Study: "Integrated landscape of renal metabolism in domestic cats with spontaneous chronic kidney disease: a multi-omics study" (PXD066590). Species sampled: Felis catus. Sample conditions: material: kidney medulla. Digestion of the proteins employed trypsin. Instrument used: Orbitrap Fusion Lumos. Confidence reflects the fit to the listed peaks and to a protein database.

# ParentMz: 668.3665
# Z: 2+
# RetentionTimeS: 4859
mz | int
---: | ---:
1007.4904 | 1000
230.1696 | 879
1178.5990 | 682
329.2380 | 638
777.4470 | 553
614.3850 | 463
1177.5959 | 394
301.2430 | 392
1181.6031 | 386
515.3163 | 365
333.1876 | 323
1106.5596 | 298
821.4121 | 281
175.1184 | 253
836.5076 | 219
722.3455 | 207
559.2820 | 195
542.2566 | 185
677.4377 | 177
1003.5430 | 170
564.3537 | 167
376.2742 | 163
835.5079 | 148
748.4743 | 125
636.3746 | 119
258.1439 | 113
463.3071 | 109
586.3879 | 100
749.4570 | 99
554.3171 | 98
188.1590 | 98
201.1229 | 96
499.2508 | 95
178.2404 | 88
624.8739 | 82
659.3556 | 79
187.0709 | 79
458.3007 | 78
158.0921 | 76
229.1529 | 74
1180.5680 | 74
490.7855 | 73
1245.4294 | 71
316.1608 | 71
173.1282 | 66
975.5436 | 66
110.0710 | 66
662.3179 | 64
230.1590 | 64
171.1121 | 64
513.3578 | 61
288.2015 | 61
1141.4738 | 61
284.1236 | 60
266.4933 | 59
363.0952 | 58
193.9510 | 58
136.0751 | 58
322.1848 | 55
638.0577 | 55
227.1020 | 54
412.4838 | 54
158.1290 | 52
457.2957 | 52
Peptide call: [TMT6plex]-VWVYPEGTR
Confidence: 99%
Modifications: a TMT 6/10/11-plex tag on the N-terminus
Formula: C60[13C]4H95N14[15N]O16
Calculated monoisotopic mass: 1334.7186 Da
Explained intensity: 57%
Bond coverage: 6 of 8
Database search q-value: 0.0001
Taxon: Felis catus
Assigned peaks:
imm. Y: 136.08
y1-NH3: 158.09
y1: 175.12
internal EG: 187.07
internal PE: 227.10
tag ion: 230.17
internal PEG: 284.12
a1: 301.24
y3-NH3: 316.16
b1: 329.24
y3: 333.19
b2: 515.32
y5-NH3: 542.26
y5: 559.28
a3: 586.39
b3: 614.39
precursor-H2O++: 659.36
y6: 722.35
a4: 749.46
b4: 777.45
y7: 821.41
a6: 975.54
b6: 1003.54
y8: 1007.49